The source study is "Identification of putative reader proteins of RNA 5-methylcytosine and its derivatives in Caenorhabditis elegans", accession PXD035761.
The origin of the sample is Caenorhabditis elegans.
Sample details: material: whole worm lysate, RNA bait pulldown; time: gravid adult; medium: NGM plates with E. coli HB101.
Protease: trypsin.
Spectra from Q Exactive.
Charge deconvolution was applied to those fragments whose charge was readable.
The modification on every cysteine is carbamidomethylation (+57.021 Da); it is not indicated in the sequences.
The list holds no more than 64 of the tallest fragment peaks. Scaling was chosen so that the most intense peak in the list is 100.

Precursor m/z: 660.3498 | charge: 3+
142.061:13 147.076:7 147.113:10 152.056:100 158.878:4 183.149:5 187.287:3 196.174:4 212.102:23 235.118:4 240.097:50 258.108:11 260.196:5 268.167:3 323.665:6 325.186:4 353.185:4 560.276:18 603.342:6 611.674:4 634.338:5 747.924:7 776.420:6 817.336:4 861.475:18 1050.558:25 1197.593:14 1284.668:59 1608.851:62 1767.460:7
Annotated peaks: 147.11 is y1, 212.10 is internal GGP, 235.12 is internal PH, 240.10 is b2-H2O, 258.11 is b2, 260.20 is y2, 268.17 is internal GPL, 325.19 is internal LGGP, 353.19 is b3-H2O, 603.34 is y6, 776.42 is y15++, 861.48 is y17++, 1050.56 is y10, 1284.67 is y12, 1608.85 is y16
Ranked matches:
* EQLGGPLPHGVYQTGNALK (prob. 90%)
Explained intensity: 59%
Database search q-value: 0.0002
Protein: Basement membrane proteoglycan (unc-52, Q06561)
Protein positions: 1262-1280
Taxon: Caenorhabditis elegans
Observed mass: 1978.028 Da
Residues whose order the peaks leave open: E1-Q2, G5-L7, P8-H9, G10-Q13, T14-A17